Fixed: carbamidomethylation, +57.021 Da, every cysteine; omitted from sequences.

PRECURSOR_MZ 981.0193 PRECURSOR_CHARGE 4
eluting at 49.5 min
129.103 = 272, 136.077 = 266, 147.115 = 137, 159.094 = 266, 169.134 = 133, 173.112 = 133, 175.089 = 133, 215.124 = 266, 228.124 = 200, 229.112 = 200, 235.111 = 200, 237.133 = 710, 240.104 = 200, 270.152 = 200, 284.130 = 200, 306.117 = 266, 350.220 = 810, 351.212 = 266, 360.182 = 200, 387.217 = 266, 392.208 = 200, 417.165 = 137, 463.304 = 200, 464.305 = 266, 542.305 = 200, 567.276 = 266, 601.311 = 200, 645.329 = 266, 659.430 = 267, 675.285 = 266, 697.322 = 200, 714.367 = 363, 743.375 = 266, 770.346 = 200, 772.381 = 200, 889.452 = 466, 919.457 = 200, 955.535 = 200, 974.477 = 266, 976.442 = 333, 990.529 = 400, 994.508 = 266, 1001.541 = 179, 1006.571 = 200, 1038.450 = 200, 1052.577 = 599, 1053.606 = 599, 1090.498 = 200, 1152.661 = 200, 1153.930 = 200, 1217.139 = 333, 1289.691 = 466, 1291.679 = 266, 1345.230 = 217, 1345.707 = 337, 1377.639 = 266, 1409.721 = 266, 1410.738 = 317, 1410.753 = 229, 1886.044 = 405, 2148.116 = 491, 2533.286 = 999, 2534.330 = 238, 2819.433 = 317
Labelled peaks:
136.077	imm(Y)
237.133	b2
350.220	b3
463.304	b4
645.329	b12^2
659.430	b6
990.529	b9
1289.691	b12
1345.230	y23^2
1409.721	y24^2
1410.753	y11
1886.044	y15
2148.116	y17
2533.286	y21
Top hit: VHILPVDDTIEGVTGNLFDAYLKPYFLEAYRPVR
Confidence in the match: 0.90
Chemical formula: C184H278N44O51
Error: -0.8 ppm
Explained intensity: 32%
Bond coverage: 12 of 33
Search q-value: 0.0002
Source protein: Cell division cycle protein 48-like protein (E5676_scaffold202G00210, A0A5A7VA04)
Protein's organism: Cucumis melo
Neutral mass: 3920.048 Da
Residues the ladder does not order: V1-H2, P5-V6, D7-T9, T14-L17, F18-D19, A20-K23, P24-R34

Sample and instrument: Source organism: Cucumis melo var. momordica. Experimental condition: material: phloem sap extracellular vesicles. Protease used: trypsin. Spectra were acquired on TripleTOF 5600.